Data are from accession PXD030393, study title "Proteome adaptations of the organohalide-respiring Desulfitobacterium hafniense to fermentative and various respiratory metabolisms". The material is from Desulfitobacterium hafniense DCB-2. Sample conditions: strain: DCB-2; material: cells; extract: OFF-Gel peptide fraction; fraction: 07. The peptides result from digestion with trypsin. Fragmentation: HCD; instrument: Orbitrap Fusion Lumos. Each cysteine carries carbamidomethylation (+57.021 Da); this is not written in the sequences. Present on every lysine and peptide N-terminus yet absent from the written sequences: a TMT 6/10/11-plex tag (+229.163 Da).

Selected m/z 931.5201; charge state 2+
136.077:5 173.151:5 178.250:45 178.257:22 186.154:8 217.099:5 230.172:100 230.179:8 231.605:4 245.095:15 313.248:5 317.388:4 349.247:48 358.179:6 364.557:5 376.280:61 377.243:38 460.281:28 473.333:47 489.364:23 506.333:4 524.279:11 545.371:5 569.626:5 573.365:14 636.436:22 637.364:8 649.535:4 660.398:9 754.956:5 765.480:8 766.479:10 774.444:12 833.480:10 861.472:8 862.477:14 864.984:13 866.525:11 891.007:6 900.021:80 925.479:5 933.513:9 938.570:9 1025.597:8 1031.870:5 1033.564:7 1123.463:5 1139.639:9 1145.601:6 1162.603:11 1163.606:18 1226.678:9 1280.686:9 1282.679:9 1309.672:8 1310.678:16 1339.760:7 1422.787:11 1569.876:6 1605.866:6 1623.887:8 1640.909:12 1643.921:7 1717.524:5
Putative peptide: FM[Oxidation]LSNSATEFIK (prob. 99%)
Mods: oxidation on M2 | Molecular formula: C79[13C]8H138N16[15N]2O24S | Monoisotopic mass: 1861.0061 Da | Precursor mass error: +10.5 ppm | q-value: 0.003 | Protein match: Site-specific DNA-methyltransferase (adenine-specific) (Dhaf_0179, B8FZG4) | Organism: Desulfitobacterium hafniense | Neutral mass: 1861.026 Da
Peak identities: 376.28 -> y(1), 489.36 -> y(2), 636.44 -> y(3), 765.48 -> y(4), 866.53 -> y(5), 377.24 -> b(1), 524.28 -> b(2), 637.36 -> b(3), 925.48 -> b(6), 460.28 -> y(6)-H2O 2+, 573.37 -> b(3)-CH4SO, 660.40 -> b(4)-CH4SO, 774.44 -> b(5)-CH4SO, 861.47 -> b(6)-CH4SO, 1033.56 -> b(8)-CH4SO, 1162.60 -> b(9)-CH4SO, 1309.67 -> b(10)-CH4SO, 349.25 -> a(1), 230.17 -> cleaved tag